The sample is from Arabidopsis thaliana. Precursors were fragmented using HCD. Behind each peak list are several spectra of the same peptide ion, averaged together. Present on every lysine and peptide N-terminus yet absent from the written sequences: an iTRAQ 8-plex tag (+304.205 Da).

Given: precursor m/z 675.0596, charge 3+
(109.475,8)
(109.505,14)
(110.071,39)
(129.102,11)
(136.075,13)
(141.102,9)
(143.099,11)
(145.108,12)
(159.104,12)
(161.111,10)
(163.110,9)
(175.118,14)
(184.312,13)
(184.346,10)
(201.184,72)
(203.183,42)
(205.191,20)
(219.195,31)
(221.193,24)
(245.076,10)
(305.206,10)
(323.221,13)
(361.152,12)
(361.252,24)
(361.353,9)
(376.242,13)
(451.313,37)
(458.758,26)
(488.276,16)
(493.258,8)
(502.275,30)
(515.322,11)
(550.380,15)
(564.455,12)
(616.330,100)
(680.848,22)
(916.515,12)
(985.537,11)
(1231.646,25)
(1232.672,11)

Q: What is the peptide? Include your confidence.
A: {"ARPSAESLDELVK": "confident"}

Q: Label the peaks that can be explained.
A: 305.206 = whole tag, 376.242 = b1, 451.313 = y1, 458.758 = b6++, 493.258 = b7-H2O++, 502.275 = b7++, 515.322 = b2-NH3, 550.380 = y2, 616.330 = b9++, 680.848 = b10++, 916.515 = b6, 985.537 = b7-H2O, 1231.646 = b9

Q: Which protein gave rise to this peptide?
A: Monodehydroascorbate reductase 1, peroxisomal (MDAR1, Q9LFA3), residues 413 to 425.